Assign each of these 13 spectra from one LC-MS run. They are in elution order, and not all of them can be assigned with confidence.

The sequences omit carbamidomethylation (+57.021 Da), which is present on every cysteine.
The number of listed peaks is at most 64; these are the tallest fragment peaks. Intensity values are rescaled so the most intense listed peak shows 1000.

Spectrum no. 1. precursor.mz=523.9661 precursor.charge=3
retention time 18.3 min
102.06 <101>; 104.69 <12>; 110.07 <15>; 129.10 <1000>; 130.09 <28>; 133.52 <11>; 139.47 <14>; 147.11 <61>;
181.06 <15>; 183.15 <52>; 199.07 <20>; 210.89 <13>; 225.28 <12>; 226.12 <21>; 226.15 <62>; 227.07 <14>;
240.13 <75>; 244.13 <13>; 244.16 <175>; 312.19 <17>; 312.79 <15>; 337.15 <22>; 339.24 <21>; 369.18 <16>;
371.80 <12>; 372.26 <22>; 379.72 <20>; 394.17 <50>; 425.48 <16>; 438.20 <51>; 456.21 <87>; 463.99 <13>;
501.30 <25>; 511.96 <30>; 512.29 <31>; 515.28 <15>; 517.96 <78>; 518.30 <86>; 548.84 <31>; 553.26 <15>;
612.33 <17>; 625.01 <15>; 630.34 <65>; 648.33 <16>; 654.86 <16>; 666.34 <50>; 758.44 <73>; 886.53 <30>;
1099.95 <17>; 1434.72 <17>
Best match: EDKTPIKKEEKPK, 0.99
Fragment annotation: 102.06: a1, 129.10: y1-H2O, 130.09: y1-NH3, 147.11: y1, 226.15: y2-H2O, 227.07: b2-H2O, 244.16: y2, 312.19: int(TPI), 339.24: int(PIK), 372.26: y3, 379.72: y6²⁺, 456.21: b4-H2O, 501.30: y4, 515.28: int(KKEE), 517.96: precursor-H2O³⁺, 518.30: precursor-H2O³⁺ M+1, 548.84: y9²⁺, 553.26: b5-H2O, 612.33: y5-H2O, 630.34: y5, 654.86: b11-H2O²⁺, 666.34: b6-H2O, 758.44: y6, 886.53: y7

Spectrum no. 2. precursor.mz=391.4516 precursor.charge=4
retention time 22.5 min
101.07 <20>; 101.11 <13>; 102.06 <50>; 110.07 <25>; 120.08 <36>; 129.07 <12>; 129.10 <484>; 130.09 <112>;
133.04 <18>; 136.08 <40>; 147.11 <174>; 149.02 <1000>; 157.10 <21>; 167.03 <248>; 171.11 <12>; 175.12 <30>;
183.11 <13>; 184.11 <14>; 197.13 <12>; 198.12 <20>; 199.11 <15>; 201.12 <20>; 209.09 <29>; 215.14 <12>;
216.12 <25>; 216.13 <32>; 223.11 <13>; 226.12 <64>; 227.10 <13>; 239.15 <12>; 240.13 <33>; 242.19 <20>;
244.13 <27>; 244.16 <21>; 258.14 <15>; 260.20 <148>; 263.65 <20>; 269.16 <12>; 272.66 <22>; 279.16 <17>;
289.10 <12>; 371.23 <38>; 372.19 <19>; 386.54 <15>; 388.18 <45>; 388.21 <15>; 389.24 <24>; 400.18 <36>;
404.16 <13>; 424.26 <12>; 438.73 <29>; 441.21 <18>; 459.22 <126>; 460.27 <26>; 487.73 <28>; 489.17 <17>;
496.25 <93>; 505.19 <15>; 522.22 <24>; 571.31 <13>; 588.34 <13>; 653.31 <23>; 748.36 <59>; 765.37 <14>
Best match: SKGDALDKCQAELK, 0.99
Fragment annotation: 101.07: imm Q, 101.11: imm K, 102.06: imm E, 129.10: y1-H2O, 130.09: y1-NH3, 133.04: imm C(cam), 147.11: y1, 198.12: b2-H2O, 199.11: b2-NH3, 216.13: b2, 242.19: y2-H2O, 260.20: y2, 371.23: y3-H2O, 372.19: int(KGDA), 388.18: b4, 389.24: y3, 404.16: int(DKC), 438.73: y7²⁺, 441.21: b5-H2O, 459.22: b5, 460.27: y4, 487.73: y8-NH3²⁺, 489.17: int(CQAE), 496.25: y8²⁺, 571.31: y5-NH3, 588.34: y5, 748.36: y6

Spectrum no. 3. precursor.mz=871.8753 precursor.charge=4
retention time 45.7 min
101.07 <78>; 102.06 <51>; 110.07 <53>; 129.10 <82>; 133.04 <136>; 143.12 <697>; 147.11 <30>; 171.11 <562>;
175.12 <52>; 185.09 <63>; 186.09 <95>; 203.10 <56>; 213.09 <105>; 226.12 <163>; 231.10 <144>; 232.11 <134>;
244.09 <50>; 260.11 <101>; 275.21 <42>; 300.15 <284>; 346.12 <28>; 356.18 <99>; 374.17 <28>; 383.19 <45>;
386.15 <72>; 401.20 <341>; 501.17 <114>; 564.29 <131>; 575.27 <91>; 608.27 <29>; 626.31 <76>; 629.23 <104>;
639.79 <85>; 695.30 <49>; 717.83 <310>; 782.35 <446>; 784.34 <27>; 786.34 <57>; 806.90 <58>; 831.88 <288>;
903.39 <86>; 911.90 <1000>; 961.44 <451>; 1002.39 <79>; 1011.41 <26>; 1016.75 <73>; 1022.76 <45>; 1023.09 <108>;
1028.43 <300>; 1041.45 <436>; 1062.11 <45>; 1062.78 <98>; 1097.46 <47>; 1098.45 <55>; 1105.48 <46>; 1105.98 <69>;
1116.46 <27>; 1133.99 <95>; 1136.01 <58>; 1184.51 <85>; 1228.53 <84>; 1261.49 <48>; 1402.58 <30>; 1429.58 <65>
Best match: GIETPQCDQSTGQCVCVEGVEGPRCDKCTR picked at isotope +1, 0.90
Fragment annotation: 101.07: imm Q, 102.06: imm E, 133.04: imm C(cam), 143.12: a2, 171.11: b2, 175.12: y1, 186.09: int(GQ), 203.10: int(ET-CO), 213.09: int(ET-H2O), 226.12: int(PQ), 231.10: int(ET), 232.11: int(CV-CO), 244.09: int(DQ), 260.11: int(CV), 300.15: b3, 346.12: int(GQC), 374.17: int(QSTG), 383.19: b4-H2O, 386.15: int(PQC), 401.20: b4, 501.17: int(PQCD), 564.29: y4, 575.27: y9²⁺, 608.27: y15³⁺, 626.31: b6, 629.23: int(PQCDQ), 639.79: y10²⁺, 717.83: y12²⁺, 782.35: y13²⁺, 786.34: b7, 831.88: y14²⁺, 903.39: y15-NH3²⁺, 911.90: y15²⁺, 961.44: y16²⁺, 1011.41: b9-H2O, 1028.43: y26³⁺, 1041.45: y17²⁺, 1062.11: y27³⁺, 1098.45: b10-H2O, 1105.48: y18²⁺, 1105.98: y18²⁺ M+1, 1116.46: b10, 1133.99: y19²⁺, 1184.51: y20²⁺, 1402.58: b13, 1429.58: y24²⁺

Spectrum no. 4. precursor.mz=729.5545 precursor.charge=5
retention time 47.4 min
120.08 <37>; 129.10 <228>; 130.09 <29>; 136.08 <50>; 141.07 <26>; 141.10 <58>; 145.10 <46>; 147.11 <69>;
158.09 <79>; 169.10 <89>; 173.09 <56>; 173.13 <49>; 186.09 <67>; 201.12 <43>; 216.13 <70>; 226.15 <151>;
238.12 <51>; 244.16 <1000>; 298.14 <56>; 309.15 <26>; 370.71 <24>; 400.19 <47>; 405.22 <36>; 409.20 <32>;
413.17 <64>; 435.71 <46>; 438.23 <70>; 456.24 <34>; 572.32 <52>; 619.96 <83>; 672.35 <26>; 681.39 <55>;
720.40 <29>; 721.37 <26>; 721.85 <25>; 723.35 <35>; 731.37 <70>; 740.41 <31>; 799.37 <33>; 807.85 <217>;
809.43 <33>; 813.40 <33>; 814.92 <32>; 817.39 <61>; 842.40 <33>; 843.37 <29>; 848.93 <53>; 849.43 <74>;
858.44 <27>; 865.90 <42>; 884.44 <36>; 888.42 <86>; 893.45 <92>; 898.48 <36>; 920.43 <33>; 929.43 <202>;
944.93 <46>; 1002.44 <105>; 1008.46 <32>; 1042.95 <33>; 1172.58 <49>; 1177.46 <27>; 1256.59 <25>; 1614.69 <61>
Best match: ATSKPMGGSAPAKFQPASAPAEDCISSSTEPKPDPK picked at isotope +1, 0.90
Fragment annotation: 120.08: imm F, 129.10: y1-H2O, 130.09: y1-NH3, 141.10: int(AP-CO), 145.10: a2, 147.11: y1, 169.10: int(AP), 173.09: b2, 173.13: int(IS-CO), 201.12: int(IS), 216.13: int(SK), 226.15: y2-H2O, 244.16: y2, 298.14: int(PAE), 400.19: b9-H2O²⁺, 409.20: b9²⁺, 413.17: int(PAED), 435.71: b10-H2O²⁺, 438.23: y4-H2O, 456.24: y4, 572.32: int(PAKFQ), 619.96: y17³⁺, 681.39: y6, 721.37: b15-H2O²⁺, 721.85: b15-NH3²⁺, 723.35: y13²⁺, 799.37: b9-H2O, 817.39: b9, 848.93: b18-H2O²⁺, 849.43: b18-H2O²⁺ M+1, 884.44: b19-H2O²⁺, 888.42: b10, 893.45: b19²⁺, 920.43: y17-H2O²⁺, 929.43: y17²⁺, 1008.46: y19²⁺, 1172.58: y11

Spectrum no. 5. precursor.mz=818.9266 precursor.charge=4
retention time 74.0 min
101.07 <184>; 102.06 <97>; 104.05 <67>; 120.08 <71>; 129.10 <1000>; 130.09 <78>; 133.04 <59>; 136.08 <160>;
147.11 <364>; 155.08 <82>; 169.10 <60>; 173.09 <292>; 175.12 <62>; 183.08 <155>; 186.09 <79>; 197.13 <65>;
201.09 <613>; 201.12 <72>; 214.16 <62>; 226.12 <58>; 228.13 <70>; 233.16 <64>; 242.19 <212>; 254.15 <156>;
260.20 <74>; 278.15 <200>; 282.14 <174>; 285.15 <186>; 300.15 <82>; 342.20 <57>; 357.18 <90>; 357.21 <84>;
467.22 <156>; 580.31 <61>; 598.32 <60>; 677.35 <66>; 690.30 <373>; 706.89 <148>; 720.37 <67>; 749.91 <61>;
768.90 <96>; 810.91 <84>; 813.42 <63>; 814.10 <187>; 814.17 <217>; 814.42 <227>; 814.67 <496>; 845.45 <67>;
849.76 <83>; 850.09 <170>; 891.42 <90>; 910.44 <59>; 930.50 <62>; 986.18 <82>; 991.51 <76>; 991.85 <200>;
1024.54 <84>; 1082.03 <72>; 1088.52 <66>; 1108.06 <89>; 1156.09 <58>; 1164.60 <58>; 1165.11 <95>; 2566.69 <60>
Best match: EAVGQLKPTGKEDTQTLQSLQKENQELMK picked at isotope +1, 0.90
Fragment annotation: 101.07: imm Q, 102.06: a1, 104.05: imm M, 129.10: y1-H2O, 130.09: y1-NH3, 147.11: y1, 173.09: a2, 183.08: b2-H2O, 201.09: b2, 228.13: int(AVG), 278.15: y2, 282.14: b3-H2O, 285.15: int(VGQ), 300.15: b3, 357.18: b4, 467.22: b5-H2O, 580.31: b6-H2O, 598.32: b6, 677.35: b13²⁺, 814.17: precursor-H2O⁴⁺, 814.42: precursor-NH3⁴⁺, 814.67: precursor-NH3⁴⁺ M+1, 845.45: y14²⁺, 891.42: y7, 991.51: y26³⁺, 991.85: y26³⁺ M+1, 1024.54: y27³⁺, 1082.03: y18²⁺

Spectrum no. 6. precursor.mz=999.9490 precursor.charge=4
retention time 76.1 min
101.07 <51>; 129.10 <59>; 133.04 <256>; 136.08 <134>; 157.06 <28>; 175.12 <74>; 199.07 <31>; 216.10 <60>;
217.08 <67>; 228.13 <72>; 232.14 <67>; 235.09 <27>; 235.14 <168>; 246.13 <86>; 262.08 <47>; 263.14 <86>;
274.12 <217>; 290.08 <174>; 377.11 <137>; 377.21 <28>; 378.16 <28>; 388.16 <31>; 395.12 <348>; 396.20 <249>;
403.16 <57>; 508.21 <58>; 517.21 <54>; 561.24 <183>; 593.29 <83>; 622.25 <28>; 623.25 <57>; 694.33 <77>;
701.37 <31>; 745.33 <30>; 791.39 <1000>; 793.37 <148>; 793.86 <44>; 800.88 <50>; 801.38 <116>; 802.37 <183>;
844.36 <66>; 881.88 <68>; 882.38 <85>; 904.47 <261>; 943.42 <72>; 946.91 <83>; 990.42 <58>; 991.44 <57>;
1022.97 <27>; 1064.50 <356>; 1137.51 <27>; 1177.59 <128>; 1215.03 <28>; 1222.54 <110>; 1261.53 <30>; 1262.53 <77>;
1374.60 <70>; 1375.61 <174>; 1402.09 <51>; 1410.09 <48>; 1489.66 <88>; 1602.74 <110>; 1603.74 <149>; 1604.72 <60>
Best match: VYDESIQLDHKGTNPCSVNNGDCSQLCLPTSETTR picked at isotope +1, 0.85
Fragment annotation: 101.07: imm Q, 133.04: imm C(cam), 136.08: imm Y, 175.12: y1, 199.07: int(ES-H2O), 216.10: int(TN), 217.08: int(ES), 235.14: a2, 246.13: int(LC-CO), 263.14: b2, 274.12: int(LC), 377.21: y3, 378.16: b3, 396.20: y7²⁺, 593.29: y5, 694.33: y6, 791.39: y7, 800.88: b14²⁺, 801.38: b14²⁺ M+1, 904.47: y8, 1064.50: y9, 1177.59: y10, 1222.54: b22²⁺, 1410.09: b25²⁺

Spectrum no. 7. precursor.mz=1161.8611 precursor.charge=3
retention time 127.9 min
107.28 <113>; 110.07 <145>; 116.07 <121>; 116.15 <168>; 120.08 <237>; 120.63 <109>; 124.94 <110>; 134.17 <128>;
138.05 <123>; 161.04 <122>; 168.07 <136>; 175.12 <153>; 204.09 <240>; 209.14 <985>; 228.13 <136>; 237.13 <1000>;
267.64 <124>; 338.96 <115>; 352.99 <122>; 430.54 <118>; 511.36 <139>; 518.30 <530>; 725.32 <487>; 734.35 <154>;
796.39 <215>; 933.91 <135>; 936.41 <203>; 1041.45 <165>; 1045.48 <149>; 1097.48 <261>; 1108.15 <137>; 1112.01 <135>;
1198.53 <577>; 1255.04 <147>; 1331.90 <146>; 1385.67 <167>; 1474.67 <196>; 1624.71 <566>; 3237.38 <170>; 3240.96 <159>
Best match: HVSGTNEPNPVEEIFTEEYLTGEDYDSQRK, 0.90
Fragment annotation: 110.07: imm H, 120.08: imm F, 209.14: a2, 237.13: b2, 518.30: y4, 725.32: b7, 796.39: y6, 936.41: b9, 1097.48: y9, 1112.01: y18²⁺, 1198.53: y10, 1474.67: y12

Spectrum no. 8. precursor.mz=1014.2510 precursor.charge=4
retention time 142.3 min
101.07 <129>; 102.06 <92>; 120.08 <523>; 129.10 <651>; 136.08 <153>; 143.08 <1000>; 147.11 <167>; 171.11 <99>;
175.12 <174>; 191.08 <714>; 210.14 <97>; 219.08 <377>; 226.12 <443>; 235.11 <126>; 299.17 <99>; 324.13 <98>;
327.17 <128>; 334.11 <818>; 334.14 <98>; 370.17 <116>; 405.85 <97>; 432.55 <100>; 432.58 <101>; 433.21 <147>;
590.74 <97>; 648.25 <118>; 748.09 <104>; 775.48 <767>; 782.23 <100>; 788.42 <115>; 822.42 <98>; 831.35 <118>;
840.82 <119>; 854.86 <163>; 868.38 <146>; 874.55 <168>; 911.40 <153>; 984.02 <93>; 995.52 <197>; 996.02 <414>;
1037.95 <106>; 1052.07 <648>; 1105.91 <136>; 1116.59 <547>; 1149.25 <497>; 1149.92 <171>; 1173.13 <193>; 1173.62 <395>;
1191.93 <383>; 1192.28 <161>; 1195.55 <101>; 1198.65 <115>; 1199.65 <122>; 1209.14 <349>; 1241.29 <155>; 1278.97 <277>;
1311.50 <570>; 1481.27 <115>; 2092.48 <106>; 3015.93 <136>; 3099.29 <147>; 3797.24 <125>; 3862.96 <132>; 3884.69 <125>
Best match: SMDFEEAERSEPTQALELTEDDIKEDGIVPLRYVK picked at isotope +1, 0.90
Fragment annotation: 101.07: imm Q, 102.06: imm E, 120.08: imm F, 129.10: y1-H2O, 136.08: imm Y, 147.11: y1, 171.11: int(GI), 191.08: a2, 219.08: b2, 327.17: int(PTQ), 334.11: b3, 775.48: y6, 854.86: b15²⁺, 874.55: y7, 911.40: b16²⁺, 995.52: y17²⁺, 996.02: y17²⁺ M+1, 1052.07: y18²⁺, 1116.59: y19²⁺, 1173.13: y20²⁺, 1173.62: y20²⁺ M+1, 1199.65: y21-H2O²⁺, 1278.97: y33³⁺, 1311.50: b11

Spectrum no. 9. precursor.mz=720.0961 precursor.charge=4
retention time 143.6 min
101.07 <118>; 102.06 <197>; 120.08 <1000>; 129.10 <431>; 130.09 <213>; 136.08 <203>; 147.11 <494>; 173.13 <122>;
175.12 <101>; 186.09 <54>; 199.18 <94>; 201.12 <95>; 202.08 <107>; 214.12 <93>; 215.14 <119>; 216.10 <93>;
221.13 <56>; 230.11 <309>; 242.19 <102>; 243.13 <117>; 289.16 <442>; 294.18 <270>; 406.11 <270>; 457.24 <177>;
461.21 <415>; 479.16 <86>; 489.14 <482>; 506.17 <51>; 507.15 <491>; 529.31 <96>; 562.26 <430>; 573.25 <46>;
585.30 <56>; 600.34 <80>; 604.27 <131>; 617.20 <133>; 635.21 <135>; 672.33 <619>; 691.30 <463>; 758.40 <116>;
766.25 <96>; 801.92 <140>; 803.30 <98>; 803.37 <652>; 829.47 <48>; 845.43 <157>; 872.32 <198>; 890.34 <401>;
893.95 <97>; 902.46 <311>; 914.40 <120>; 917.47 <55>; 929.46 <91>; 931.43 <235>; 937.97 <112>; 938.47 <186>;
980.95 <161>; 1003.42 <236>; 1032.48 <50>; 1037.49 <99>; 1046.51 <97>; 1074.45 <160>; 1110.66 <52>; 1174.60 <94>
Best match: KDAEEDDSLANSSDLLKELLETGDNR, 0.99
Fragment annotation: 102.06: imm E, 175.12: y1, 289.16: y2, 461.21: y4, 489.14: int(EEDD), 562.26: y5, 573.25: b5, 691.30: y6, 758.40: y13²⁺, 801.92: y14²⁺, 803.30: b7, 845.43: y15²⁺, 872.32: b8-H2O, 890.34: b8, 893.95: y16-NH3²⁺, 902.46: y16²⁺, 917.47: y8, 929.46: y17-NH3²⁺, 937.97: y17²⁺, 938.47: y17²⁺ M+1, 980.95: b18²⁺, 1003.42: b9, 1037.49: b19²⁺, 1046.51: y9, 1074.45: b10, 1174.60: y10

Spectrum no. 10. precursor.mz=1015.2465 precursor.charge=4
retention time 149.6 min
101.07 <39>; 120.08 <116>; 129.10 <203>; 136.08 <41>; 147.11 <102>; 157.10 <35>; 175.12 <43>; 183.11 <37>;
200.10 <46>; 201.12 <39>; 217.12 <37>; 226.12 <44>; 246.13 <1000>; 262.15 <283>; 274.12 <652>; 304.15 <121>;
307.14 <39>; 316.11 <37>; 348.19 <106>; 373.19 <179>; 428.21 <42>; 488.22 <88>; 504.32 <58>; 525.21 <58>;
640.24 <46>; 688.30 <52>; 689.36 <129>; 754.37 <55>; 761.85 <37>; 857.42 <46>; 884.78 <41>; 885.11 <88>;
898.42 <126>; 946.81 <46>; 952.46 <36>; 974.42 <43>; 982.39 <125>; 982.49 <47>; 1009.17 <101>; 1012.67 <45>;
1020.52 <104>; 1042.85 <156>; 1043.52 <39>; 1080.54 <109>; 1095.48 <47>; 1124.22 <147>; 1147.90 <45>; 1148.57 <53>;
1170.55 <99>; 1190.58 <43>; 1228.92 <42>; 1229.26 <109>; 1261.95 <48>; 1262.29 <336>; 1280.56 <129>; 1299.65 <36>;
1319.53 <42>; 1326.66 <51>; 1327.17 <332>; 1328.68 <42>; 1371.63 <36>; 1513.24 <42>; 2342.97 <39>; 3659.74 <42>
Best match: CIVDEAMLTGESVPQMKEPIEDLSPDRVLDLQADSR picked at isotope +1, 0.85 or CIVDEAMLTGESVPQ[+0.9840]MKEPIEDLSPDRVLDLQADSR, 0.05
The extra dalton could be deamidation or an isotope peak.
Fragment annotation under the best match: 101.07: imm Q, 175.12: y1, 183.11: int(LS-H2O), 200.10: int(QA), 201.12: int(LS), 226.12: int(PQ), 246.13: a2, 262.15: y2, 274.12: b2, 316.11: int(DEA), 373.19: b3, 428.21: int(DLQA), 488.22: b4, 688.30: b6, 689.36: y6, 884.78: y23³⁺, 885.11: y23³⁺ M+1, 946.81: y25³⁺, 1148.57: y20²⁺, 1170.55: b21-H2O²⁺, 1190.58: y32³⁺, 1228.92: y33³⁺, 1229.26: y33³⁺ M+1, 1261.95: y34³⁺, 1262.29: y34³⁺ M+1, 1299.65: y35³⁺, 1326.66: y23²⁺

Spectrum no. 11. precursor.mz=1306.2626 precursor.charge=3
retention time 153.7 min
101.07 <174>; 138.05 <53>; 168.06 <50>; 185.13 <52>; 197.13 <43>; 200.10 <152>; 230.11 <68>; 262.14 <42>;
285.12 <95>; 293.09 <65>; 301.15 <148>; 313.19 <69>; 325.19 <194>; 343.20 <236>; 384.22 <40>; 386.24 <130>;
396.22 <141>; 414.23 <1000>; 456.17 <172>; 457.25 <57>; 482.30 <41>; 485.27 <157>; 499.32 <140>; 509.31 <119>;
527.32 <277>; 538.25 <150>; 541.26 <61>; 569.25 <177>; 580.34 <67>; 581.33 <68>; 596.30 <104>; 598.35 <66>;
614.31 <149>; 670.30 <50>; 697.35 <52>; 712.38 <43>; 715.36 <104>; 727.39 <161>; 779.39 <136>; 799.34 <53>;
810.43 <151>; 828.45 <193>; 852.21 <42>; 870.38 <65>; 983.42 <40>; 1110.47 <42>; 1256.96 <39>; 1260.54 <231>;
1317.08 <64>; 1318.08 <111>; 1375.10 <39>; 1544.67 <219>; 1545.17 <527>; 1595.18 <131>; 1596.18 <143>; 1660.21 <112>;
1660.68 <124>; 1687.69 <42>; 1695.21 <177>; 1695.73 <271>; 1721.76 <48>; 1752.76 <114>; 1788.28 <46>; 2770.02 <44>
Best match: LTQAIAETPENDIPETEVEDDEGWMSHVLQFEDK picked at isotope +1, 0.70 or LTQAIAETPEN[+0.9840]DIPETEVEDDEGWMSHVLQFEDK, 0.20
Fragment annotation under the best match: 101.07: imm Q, 185.13: int(AI), 197.13: b2-H2O, 200.10: int(QA), 230.11: int(TQ), 262.14: y2, 301.15: int(TQA), 313.19: int(QAI), 325.19: b3-H2O, 343.20: b3, 384.22: int(QAIA), 386.24: a4, 396.22: b4-H2O, 414.23: b4, 456.17: int(PEND), 499.32: a5, 509.31: b5-H2O, 527.32: b5, 538.25: y4, 569.25: int(PENDI), 580.34: b6-H2O, 581.33: b6-NH3, 598.35: b6, 727.39: b7, 779.39: y6, 810.43: b8-H2O, 828.45: b8, 1260.54: y21²⁺, 1317.08: y22²⁺, 1544.67: y26²⁺, 1545.17: y26²⁺ M+1, 1595.18: y27²⁺, 1695.21: y29²⁺

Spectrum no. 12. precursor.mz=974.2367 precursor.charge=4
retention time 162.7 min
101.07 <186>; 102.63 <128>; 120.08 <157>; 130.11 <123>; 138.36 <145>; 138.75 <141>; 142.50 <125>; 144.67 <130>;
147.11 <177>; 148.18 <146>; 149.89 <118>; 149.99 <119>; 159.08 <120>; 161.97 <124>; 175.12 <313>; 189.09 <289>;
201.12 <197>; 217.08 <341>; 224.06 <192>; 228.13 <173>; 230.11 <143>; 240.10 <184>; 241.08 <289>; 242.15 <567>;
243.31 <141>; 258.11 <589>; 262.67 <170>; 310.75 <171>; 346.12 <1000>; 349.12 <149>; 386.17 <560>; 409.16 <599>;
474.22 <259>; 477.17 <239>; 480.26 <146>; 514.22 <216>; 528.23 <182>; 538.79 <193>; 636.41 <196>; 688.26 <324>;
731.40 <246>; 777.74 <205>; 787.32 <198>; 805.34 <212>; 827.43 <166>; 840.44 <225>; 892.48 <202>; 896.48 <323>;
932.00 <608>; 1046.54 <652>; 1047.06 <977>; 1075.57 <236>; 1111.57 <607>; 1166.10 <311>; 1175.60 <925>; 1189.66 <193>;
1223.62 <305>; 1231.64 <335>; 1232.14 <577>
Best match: SEEMQTVQQEQLLQETQ[+0.9840]ALQQSFLSEKDSLLQR, 0.55 or SEEMQTVQQEQLLQETQALQQSFLSEKDSLLQR picked at isotope +1, 0.25 or SEEMQTVQQEQLLQ[+0.9840]ETQALQQSFLSEKDSLLQR, 0.05
Fragment annotation under the best match: 101.07: imm Q, 120.08: imm F, 175.12: y1, 189.09: a2, 201.12: int(TV), 217.08: b2, 228.13: int(VQ), 230.11: int(QT), 240.10: int(QE-H2O), 242.15: int(QL), 258.11: int(QE), 346.12: b3, 386.17: int(QQE), 477.17: b4, 514.22: int(QQEQ), 688.26: b6-H2O, 731.40: y6, 787.32: b7-H2O, 805.34: b7, 896.48: y15²⁺, 932.00: y16²⁺, 1047.06: y18²⁺, 1075.57: y9, 1111.57: y19²⁺, 1175.60: y20²⁺, 1223.62: y21-NH3²⁺, 1232.14: y21²⁺

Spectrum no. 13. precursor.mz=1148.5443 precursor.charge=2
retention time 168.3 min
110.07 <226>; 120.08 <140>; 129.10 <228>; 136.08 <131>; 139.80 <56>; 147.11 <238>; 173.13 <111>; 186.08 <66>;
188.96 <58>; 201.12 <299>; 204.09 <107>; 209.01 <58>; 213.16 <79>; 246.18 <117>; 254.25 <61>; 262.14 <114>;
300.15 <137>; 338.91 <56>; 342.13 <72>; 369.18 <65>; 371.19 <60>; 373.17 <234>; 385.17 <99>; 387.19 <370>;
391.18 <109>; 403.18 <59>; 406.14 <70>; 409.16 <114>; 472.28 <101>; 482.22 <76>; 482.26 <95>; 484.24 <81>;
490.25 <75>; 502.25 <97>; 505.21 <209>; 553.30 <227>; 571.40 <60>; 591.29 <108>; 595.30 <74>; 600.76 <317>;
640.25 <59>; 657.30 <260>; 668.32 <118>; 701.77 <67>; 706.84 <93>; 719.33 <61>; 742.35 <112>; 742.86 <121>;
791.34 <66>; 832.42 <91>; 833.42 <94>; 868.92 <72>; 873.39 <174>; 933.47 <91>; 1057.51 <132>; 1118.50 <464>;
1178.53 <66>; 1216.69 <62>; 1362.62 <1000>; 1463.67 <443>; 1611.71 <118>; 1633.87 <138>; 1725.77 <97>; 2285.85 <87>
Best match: SLADLANFTPFPDEWTVEDK picked at isotope +1, 0.90
Fragment annotation: 120.08: imm F, 129.10: y1-H2O, 147.11: y1, 173.13: a2, 201.12: b2, 262.14: y2, 300.15: int(LAD), 369.18: b4-H2O, 371.19: int(ADLA), 373.17: y3-H2O, 387.19: b4, 391.18: y3, 482.26: b5-H2O, 490.25: y4, 553.30: b6-H2O, 591.29: y5, 668.32: b7-NH3, 832.42: b8, 833.42: b8 M+1, 933.47: b9, 1118.50: y9, 1362.62: y11, 1463.67: y12

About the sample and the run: The material is from Homo sapiens. Sample details: method: strong cation exchange fractionation; extract: strong cation exchange peptide fraction; fraction: SCX fraction 5. Digestion enzyme: trypsin. Fragmentation: HCD.